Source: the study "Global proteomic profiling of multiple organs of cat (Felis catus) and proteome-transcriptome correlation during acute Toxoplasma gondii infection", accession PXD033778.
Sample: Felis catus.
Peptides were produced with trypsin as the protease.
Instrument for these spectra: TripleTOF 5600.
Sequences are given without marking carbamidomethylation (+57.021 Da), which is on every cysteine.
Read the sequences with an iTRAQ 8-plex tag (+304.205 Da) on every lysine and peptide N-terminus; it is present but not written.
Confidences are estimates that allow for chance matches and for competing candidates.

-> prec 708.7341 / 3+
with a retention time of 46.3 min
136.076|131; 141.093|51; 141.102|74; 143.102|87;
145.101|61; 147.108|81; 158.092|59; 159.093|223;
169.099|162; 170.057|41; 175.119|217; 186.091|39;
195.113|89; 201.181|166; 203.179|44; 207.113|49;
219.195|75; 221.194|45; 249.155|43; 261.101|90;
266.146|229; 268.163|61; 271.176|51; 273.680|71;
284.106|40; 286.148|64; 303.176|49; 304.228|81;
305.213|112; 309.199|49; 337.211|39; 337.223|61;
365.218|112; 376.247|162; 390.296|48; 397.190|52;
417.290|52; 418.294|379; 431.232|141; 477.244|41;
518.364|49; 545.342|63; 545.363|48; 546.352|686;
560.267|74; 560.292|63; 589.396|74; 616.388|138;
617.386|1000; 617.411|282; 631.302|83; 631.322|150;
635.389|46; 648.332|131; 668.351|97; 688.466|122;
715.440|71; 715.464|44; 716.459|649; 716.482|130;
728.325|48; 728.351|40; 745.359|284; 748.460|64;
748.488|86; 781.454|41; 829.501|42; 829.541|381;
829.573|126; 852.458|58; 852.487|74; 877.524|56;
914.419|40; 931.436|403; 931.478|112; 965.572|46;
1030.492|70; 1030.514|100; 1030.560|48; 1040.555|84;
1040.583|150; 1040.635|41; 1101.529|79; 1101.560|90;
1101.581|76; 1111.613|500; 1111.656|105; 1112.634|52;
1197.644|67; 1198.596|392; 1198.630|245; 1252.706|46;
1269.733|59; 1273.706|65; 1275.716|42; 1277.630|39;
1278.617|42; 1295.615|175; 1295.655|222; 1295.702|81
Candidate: LQAVLPPAVWNAEQQR (very strong, 99%)
Mods: only the fixed ones
Formula: C89[13C]7H154N27[15N]O26
Theoretical neutral mass: 2123.1794 Da
Share of listed intensity explained: 53%
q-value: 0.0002
Source protein: SH3-containing GRB2-like protein 3-interacting protein 1 (SGIP1, A0ABI7Z037)
Position in protein: 762-777
Taxon: Felis catus
Measured neutral mass: 2123.180 Da
Assignments:
141.102	int PA-CO
158.092	y1-NH3+
159.093	immonium W
169.099	int PA
175.119	y1+
195.113	int PP
268.163	int PAV
286.148	y2-NH3+
303.176	y2+
305.213	cleaved tag
365.218	int PPAV
390.296	a1+
418.294	b1+
431.232	y3+
518.364	a2+
546.352	b2+
589.396	a3+
617.386	b3+
631.322	y5+
648.332	y11++
688.466	a4+
716.459	b4+
728.325	y6-NH3+
745.359	y6+
829.541	b5+
914.419	y7-NH3+
931.436	y7+
1030.514	y8+
1101.529	y9+
1198.596	y10+
1277.630	y11-H2O+
1278.617	y11-NH3+
1295.655	y11+